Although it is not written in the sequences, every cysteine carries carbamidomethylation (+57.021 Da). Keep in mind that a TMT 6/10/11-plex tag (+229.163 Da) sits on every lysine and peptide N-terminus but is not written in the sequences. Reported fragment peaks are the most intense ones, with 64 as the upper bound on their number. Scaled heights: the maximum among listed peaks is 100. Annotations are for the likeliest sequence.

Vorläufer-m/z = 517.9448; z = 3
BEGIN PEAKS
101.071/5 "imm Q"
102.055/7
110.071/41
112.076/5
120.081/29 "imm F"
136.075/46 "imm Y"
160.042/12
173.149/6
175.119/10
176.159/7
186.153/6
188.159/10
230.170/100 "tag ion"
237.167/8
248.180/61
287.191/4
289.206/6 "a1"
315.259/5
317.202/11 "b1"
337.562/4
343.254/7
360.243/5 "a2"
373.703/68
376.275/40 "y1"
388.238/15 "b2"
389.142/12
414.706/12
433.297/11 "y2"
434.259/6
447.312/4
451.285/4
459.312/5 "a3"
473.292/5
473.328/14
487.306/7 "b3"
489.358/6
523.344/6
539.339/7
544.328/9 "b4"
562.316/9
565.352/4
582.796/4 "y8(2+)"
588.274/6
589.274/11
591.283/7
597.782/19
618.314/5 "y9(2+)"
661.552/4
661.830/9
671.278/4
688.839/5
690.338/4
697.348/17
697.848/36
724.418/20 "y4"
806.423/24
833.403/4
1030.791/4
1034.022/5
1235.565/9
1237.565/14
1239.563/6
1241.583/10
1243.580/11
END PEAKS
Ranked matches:
1. SAVGFDYQGK + a sodium ion in place of a proton (+21.982 Da) (site open) | 90%
Source protein: Src substrate cortactin (Cttn, Q60598)
Residues: 172-181
Organism: Mus musculus

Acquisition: Sampled organism(s): Mus musculus. Recorded for this sample: material: primary lung fibroblasts; tmt channels: control, hypoosmotic, hyperosmotic, low temperature, high temperature (duplicates) mixed in one run. Proteins were subjected to digestion with trypsin. MS/MS on Q Exactive, fragmentation by HCD.